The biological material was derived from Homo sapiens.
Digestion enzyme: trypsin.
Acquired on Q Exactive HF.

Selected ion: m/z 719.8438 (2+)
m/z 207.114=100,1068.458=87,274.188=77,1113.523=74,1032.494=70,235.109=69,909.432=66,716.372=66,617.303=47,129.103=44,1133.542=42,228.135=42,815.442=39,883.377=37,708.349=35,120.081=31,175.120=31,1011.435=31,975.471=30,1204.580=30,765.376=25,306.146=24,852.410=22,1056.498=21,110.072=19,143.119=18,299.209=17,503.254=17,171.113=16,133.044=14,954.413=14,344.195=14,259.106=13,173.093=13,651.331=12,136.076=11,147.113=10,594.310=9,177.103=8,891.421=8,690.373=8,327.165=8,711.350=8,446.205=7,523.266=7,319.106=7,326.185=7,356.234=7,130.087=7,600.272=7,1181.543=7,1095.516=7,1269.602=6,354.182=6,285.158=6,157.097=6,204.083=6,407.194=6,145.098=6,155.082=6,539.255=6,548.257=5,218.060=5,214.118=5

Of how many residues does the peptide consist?
Number of residues: 14.

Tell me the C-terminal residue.
Arginine (R)

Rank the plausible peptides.
SFATGC(+57.02)VVNGGDVR
Confidence: confident, 99%

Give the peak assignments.
y1 = 175.120, y2 = 274.188, y6 = 617.303, y7 = 716.372, y8 = 815.442, y9 = 975.471, y10 = 1032.494, y11 = 1133.542, y12 = 1204.580, b2 = 235.109, b3 = 306.146, b4 = 407.194, y6-NH3 = 600.272, b5-H2O = 446.205, a2 = 207.114, internal AT-CO = 145.098, internal AT-H2O = 155.082, internal AT = 173.093, internal VN = 214.118, internal GC(+57.02) = 218.060, internal TGC(+57.02) = 319.106, immonium F = 120.081, immonium C(cam) = 133.044

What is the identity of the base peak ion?
Assignment for m/z 207.114: a2, i.e. the first 2 residues (SF), charge 1+, minus CO.

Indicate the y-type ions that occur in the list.
y1, y2, y6, y7, y8, y9, y10, y11 and y12.

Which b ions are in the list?
b2, b3 and b4.

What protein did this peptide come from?
Laminin subunit alpha-3 (LAMA3, Q16787), residues 1741 to 1754.